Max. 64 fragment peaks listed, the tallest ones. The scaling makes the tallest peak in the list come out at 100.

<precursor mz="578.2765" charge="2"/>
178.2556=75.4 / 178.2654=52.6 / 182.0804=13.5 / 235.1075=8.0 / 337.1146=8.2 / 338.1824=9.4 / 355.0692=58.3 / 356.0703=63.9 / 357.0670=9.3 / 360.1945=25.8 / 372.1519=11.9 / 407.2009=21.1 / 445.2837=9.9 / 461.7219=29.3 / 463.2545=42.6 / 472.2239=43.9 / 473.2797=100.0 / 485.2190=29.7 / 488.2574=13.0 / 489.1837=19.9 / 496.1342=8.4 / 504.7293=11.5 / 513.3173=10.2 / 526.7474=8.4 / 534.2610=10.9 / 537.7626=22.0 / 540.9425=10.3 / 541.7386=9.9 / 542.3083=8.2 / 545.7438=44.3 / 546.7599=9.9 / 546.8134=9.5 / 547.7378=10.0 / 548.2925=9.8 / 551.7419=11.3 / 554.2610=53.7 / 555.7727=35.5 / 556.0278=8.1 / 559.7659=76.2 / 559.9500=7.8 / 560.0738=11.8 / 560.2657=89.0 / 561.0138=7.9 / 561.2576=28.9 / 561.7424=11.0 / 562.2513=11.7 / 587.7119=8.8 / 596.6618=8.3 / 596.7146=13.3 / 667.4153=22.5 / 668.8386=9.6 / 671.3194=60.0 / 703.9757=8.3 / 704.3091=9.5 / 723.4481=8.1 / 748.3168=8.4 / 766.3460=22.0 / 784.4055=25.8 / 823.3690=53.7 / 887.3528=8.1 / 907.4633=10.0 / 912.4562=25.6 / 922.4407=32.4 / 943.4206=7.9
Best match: NEQLSVM[Oxidation]RY [0.99]
Elemental formula: C48H78N14O17S
Theoretical neutral mass: 1154.5390 Da
Error: -0.5 ppm
Residues whose order the peaks leave open: N1-E2, S5-V6
Peak annotations:
| m/z | ion |
|---|---|
| 182.0804 | y1 |
| 338.1824 | y2 |
| 485.2190 | y3 |
| 671.3194 | y5 |
| 784.4055 | y6 |
| 912.4562 | y7 |
| 372.1519 | b3 |
| 554.2610 | b5-18 |

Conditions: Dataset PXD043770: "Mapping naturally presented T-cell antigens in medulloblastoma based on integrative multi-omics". The origin of the sample is Homo sapiens. Immunopeptidomics atlas of medulloblastoma: HLA class I and class II peptides were immunoprecipitated from tumors of patients and sequenced by LC-MS/MS to find tumor-associated antigens, compared against a benign immunopeptidome database and integrated with transcriptomic and epigenetic data. Each tumor gives HLA class I and, for some, class II eluates, often with repeated injections. Conditions of this sample: material: brain tumor tissue; clinical group: medulloblastoma; extract: HLA class I immunoprecipitation (W6/32). The peptides under study were measured in the absence of a protease digestion step. Fragmentation by CID; spectra measured on Orbitrap Fusion Lumos.